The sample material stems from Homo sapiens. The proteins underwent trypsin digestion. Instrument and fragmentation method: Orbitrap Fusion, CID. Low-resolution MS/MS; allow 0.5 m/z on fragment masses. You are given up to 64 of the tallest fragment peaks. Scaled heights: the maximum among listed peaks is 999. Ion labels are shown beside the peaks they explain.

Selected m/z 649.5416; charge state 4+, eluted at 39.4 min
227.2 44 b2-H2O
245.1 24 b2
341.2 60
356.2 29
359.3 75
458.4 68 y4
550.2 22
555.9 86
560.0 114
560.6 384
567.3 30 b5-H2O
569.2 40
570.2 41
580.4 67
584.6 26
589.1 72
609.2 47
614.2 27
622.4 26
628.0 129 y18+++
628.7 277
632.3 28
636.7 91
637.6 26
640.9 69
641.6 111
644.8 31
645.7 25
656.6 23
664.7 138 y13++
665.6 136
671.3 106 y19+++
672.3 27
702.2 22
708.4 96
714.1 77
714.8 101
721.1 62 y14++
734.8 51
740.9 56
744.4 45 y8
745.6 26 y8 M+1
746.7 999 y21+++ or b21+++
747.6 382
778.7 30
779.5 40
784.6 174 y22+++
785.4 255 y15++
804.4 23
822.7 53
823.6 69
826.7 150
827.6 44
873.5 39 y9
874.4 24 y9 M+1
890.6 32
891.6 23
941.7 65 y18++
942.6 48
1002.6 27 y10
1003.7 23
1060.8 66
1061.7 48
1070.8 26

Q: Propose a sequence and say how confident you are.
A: EDNPEEPSKEITSHEEGGGDVSPR, confident, 99%

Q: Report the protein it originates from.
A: Isoform 3 of Ligand-dependent corepressor (LCOR, Q96JN0-3), residues 562 to 585.